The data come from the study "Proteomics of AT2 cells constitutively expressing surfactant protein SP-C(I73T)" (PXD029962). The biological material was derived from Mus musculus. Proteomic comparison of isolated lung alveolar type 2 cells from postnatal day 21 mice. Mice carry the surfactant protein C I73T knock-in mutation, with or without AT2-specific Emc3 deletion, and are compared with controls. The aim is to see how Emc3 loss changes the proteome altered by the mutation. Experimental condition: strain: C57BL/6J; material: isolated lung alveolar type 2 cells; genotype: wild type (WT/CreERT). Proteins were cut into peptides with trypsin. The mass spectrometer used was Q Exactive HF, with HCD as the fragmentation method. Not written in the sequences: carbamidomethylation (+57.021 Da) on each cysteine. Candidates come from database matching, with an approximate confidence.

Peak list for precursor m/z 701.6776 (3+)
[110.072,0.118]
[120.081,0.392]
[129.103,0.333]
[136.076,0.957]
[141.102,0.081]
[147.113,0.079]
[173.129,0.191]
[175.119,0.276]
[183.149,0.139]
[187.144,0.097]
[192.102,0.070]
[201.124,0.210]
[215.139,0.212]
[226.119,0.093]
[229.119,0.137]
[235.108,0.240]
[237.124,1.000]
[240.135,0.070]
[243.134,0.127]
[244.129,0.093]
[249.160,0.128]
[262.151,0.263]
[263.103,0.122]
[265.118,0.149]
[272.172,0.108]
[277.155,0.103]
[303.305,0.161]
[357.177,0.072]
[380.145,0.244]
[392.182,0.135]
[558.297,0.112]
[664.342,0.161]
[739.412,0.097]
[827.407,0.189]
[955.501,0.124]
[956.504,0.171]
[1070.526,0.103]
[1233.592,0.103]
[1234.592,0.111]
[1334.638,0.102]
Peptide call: TYDLYITYDKYYQTPR
ID confidence: 0.99
Competing matches: -
PTMs: none
Monoisotopic mass: 2101.9997 Da
Backbone bonds with an ion: 10 of 15
From protein: Ubiquitin-like-conjugating enzyme ATG3 (Atg3, Q9CPX6)
Measured neutral mass: 2102.011 Da
Order not shown by the fragments: T1-Y2, L4-I6, Y12-T14
Labelled peaks: imm(Y) = 136.076, y1 = 175.119, int(IT-CO) = 187.144, int(DL-CO) = 201.124, int(IT) = 215.139, int(DL) = 229.119, a2 = 237.124, int(DK) = 244.129, int(LY-CO) = 249.160, b2 = 265.118, y2 = 272.172, int(LY) = 277.155, b3 = 380.145, int(YDL) = 392.182, y5 = 664.342, y6 = 827.407, y7 = 955.501, y8 = 1070.526, y9 = 1233.592, y9 13C = 1234.592, y10 = 1334.638